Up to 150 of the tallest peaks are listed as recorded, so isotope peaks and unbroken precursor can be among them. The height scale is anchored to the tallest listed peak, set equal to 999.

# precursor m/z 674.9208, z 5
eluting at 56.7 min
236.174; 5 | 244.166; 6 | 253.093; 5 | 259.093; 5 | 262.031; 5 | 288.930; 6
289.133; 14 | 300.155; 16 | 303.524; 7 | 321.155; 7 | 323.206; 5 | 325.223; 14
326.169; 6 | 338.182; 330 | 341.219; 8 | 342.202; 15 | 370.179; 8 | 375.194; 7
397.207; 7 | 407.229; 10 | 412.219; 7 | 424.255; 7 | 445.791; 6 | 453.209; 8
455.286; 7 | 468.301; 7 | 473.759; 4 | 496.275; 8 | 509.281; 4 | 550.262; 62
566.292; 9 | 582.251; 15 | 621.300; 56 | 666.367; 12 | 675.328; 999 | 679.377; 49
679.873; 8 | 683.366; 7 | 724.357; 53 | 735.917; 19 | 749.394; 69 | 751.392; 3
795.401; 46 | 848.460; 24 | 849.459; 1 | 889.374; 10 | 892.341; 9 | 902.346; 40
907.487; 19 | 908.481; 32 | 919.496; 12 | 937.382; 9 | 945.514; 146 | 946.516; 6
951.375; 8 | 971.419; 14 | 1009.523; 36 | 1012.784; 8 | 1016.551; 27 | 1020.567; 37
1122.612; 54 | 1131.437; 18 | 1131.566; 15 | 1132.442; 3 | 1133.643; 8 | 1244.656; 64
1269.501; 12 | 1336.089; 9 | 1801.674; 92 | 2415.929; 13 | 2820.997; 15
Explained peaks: 338.18 is y2 +YR, 550.26 is y4 +PD, 621.30 is y5 +A, 749.39 is y6 +K, 375.19 is y6++, 848.46 is y7 +V, 945.51 is y8 +P, 1016.55 is y9 +A, 1131.57 is y10 +D, 566.29 is y10++, 1244.66 is y11 +L, 679.38 is y12++ +I, 735.92 is y13++ +L, 453.21 is b4, 582.25 is b5 +E, 971.42 is b8 +NFQ, 1131.44 is b9 +C(+57.02), 1801.67 is b15, 321.16 is y2-NH3, 892.34 is b15-H2O++, 253.09 is int DH, 300.16 is int LDA, 325.22 is int PVK, 342.20 is int ILD, 397.21 is int LDAP, 412.22 is int KAPD, 455.29 is int LILD, 679.87 is y12++ M+1, 849.46 is y7 M+1, 946.52 is y8 M+1, 1132.44 is b9 M+1
What it could be:
1) SIDHENFQC(+57.02)HMTEDGVLILDAPVKAPDYR | 99%
Modifications: carbamidomethylation on C9; Chemical formula: C146H224N40O48S2; Monoisotopic mass: 3369.5758 Da; Mass error: -2.4 ppm; Explained intensity: 42%; Bonds covered: 16 of 28; Protein: Putative heat shock protein (G4V8X9); Organism: Schistosoma mansoni; Precursor neutral mass: 3369.568 Da; Order not fixed by the main ion series: S1-H4, N6-Q8, H10-G15, P26-D27, Y28-R29

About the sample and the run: The material is from Schistosoma mansoni. Protease used: trypsin.